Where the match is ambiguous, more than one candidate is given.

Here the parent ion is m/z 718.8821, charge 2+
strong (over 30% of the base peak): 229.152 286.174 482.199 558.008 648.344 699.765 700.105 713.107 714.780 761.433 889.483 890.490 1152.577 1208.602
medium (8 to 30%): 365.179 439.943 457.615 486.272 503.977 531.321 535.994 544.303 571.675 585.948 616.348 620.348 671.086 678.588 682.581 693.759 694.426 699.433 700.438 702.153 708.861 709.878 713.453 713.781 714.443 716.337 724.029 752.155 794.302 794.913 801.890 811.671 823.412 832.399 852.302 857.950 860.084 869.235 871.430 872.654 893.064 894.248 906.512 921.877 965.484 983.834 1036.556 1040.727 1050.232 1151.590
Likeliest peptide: TGRYGILQFDGPL
Confidence in the match: 99%
Other candidates: n/a
Modifications: none; Formula: C66H101N17O19; Monoisotopic mass: 1435.7460 Da; Mass error: +2.6 ppm; Intensity explained: 26%; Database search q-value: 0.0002; Protein's organism: Mus musculus; Precursor neutral mass: 1435.750 Da; Order not shown by the fragments: T1-I6, P12-L13
Explained peaks: {"229.15": "y2", "286.17": "y3", "648.34": "b6", "761.43": "b7", "889.48": "b8", "1036.56": "b9", "1151.59": "b10", "1208.60": "b11", "620.35": "a6", "709.88": "precursor-H2O 2+"}

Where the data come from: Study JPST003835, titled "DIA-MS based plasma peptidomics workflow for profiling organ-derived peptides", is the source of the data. Biological source: Mus musculus. Sample details: material: cerebellum; extract: endogenous peptide extract. No digest: the peptides were measured without adding a protease. The instrument in this experiment was timsTOF HT.